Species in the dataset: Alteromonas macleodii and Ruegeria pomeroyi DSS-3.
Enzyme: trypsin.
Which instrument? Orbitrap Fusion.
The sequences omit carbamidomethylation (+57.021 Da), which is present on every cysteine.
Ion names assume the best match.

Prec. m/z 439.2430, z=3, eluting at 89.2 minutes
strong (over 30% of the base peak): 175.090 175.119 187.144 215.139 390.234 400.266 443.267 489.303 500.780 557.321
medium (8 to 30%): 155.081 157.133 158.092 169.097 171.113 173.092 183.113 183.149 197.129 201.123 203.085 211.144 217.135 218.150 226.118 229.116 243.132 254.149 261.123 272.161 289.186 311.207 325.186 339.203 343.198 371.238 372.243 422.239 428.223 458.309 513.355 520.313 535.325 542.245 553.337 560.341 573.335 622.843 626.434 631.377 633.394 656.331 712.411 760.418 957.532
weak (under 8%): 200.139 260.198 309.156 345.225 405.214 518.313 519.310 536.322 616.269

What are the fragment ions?
175.119: y1+; 345.225: y3+; 458.309: y4+; 573.335: y5+; 443.267: y8++; 500.780: y9++; 557.321: y10++; 622.843: y11++; 203.085: b2+; 158.092: y1-NH3+; 712.411: y6-NH3+; 175.090: a2+; 428.223: int(DGVR)

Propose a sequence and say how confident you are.
AMLDGVRDLGLR
Match probability: 0.99
Probable co-eluting peptide: TLGPALEAAVTAAK, charge 3, m/z 438.25; its peaks: 215.139: b2+; 218.150: y2+; 272.161: b3+; 289.186: y3+; 390.234: y4+; 489.303: y5+; 553.337: b6+; 560.341: y6+; 631.377: y7+; 760.418: y8+